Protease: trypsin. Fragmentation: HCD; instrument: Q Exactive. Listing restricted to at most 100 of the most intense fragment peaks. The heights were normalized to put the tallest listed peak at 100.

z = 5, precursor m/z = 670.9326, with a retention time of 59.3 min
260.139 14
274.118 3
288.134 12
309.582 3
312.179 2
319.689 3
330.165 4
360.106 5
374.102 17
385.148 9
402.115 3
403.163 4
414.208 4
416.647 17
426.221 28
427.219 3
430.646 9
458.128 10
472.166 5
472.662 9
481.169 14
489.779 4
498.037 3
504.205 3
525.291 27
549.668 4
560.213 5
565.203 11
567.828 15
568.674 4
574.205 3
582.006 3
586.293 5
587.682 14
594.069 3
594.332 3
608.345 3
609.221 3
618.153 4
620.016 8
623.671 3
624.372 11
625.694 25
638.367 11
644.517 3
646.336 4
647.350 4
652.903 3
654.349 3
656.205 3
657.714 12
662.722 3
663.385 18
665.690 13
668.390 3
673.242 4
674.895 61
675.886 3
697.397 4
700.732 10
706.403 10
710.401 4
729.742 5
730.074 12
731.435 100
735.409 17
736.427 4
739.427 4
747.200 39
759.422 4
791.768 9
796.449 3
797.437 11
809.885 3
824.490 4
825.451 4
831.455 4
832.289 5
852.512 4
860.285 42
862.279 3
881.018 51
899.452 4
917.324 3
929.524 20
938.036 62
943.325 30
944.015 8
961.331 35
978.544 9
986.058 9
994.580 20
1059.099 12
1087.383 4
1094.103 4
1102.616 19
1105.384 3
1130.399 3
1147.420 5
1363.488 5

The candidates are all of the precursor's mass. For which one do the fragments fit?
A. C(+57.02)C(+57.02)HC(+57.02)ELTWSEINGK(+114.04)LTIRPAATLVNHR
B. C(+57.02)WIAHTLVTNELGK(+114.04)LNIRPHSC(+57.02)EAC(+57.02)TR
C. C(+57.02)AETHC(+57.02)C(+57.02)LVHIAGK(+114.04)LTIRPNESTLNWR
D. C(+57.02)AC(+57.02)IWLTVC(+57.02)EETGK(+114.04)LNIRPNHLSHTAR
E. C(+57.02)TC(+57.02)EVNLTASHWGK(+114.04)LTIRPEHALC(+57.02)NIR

Answer: A

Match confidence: 0.99
Interpreted peaks:
| m/z | ion |
|---|---|
| 260.139 | TW-CO internal |
| 274.118 | WS internal |
| 288.134 | TW internal |
| 309.582 | b4(2+) |
| 312.179 | y2 |
| 319.689 | y5(2+) |
| 330.165 | SEI internal |
| 374.102 | b5(2+) |
| 403.163 | C(+57.02)EL internal |
| 414.208 | NGK(+114.04) internal |
| 426.221 | y3 |
| 430.646 | b6(2+) |
| 458.128 | b3 |
| 472.166 | b7-H2O(2+) |
| 481.169 | b7(2+) |
| 489.779 | y9(2+) |
| 504.205 | TWSE internal |
| 525.291 | y4 |
| 565.203 | b8-H2O(2+) |
| 567.828 | y10(2+) |
| 568.674 | y14(3+) |
| 574.205 | b8(2+) |
| 587.682 | y15(3+) |
| 618.153 | b4 |
| 624.372 | y11(2+) |
| 625.694 | y16(3+) |
| 638.367 | y5 |
| 663.385 | y17(3+) |
| 673.242 | b10-H2O(2+) |
| 674.895 | y12(2+) |
| 706.403 | y18(3+) |
| 731.435 | y13(2+) |
| 735.409 | y19(3+) |
| 739.427 | y6 |
| 747.200 | b5 |
| 797.437 | y20(3+) |
| 832.289 | a6 |
| 852.512 | y14(2+) |
| 860.285 | b6 |
| 881.018 | y15(2+) |
| 929.524 | y16-NH3(2+) |
| 938.036 | y16(2+) |
| 943.325 | b7-H2O |
| 961.331 | b7 |
| 978.544 | y9 |
| 986.058 | y17-NH3(2+) |
| 994.580 | y17(2+) |
| 1059.099 | y18(2+) |
| 1094.103 | y19-NH3(2+) |
| 1102.616 | y19(2+) |
| 1147.420 | b8 |
| 1363.488 | b10 |